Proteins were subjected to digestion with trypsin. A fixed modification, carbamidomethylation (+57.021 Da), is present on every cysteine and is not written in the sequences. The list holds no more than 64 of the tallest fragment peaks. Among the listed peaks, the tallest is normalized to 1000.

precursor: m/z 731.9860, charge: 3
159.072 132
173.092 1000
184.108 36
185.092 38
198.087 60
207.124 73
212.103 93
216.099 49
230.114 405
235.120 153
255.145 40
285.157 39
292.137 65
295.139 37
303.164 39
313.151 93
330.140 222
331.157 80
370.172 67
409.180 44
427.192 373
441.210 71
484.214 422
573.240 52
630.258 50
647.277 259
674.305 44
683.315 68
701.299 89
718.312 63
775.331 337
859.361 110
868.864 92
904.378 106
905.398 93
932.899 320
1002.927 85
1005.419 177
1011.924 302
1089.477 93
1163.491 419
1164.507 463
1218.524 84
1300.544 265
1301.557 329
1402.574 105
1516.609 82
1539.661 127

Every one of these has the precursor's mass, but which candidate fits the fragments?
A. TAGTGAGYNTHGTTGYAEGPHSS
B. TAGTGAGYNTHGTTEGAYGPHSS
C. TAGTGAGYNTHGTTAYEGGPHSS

The peptide is TAGTGAGYNTHGTTEGAYGPHSS (B). Per candidate, the matched b and y ions number 13 for A, 15 for B and 12 for C.

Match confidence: near certain, 99%
Peak labels:
- b2, 173.092
- y5, 484.214
- y12, 1163.491
- b3, 230.114
- y4, 427.192
- y8, 775.331
- y13 iso1, 1301.557
- b20(2+), 932.899
- y13, 1300.544
- y6, 647.277
- y3, 330.140
- y10, 1005.419
- internal PH, 235.120
- y17-H2O(2+), 859.361
- y9, 904.378
- b15-NH3, 1402.574
- b4-H2O, 313.151
- b3-H2O, 212.103
- y14(2+), 701.299
- y21-NH3(2+), 1002.927
- b4, 331.157
- internal PH-CO, 207.124
- b6-H2O, 441.210
- b5-H2O, 370.172
- internal GPH, 292.137
- y7, 718.312
- y12-H2O(2+), 573.240
- y4-H2O, 409.180
- a4, 303.164